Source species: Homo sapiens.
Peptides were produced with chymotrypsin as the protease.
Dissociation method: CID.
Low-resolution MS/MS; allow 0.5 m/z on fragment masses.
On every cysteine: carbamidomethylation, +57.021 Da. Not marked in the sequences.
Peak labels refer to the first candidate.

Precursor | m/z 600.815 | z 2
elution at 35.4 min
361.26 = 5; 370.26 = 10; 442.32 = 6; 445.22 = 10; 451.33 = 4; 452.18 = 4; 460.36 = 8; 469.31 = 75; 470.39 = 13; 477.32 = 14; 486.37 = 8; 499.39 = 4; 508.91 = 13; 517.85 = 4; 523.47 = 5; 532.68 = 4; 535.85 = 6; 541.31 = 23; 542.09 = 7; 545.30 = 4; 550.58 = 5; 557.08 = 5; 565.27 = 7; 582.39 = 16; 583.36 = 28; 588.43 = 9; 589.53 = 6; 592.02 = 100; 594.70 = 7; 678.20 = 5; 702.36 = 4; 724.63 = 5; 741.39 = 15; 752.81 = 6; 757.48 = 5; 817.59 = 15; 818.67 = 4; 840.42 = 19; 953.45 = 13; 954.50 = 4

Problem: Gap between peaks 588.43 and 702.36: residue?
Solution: Difference 113.93, in line with asparagine (N) (residue mass 114.04).

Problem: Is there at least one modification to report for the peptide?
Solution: None.

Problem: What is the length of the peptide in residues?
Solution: It contains 10 residues.

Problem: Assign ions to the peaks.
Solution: 361.26 [y3 +LQT]; 460.36 [y4 +V]; 588.43 [y5 +Q]; 702.36 [y6 +N]; 499.39 [b4]; 741.39 [b6 +NQ]; 840.42 [b7 +V]; 953.45 [b8 +L]; 442.32 [y4-H2O]; 592.02 [parent-H2O^2+]; 954.50 [b8 isotope]

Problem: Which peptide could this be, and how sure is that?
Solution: LEQQNQVLQT (confidence 99%)

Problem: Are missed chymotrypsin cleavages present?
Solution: The enzyme failed to cut after L1 and L8, giving a count of 2.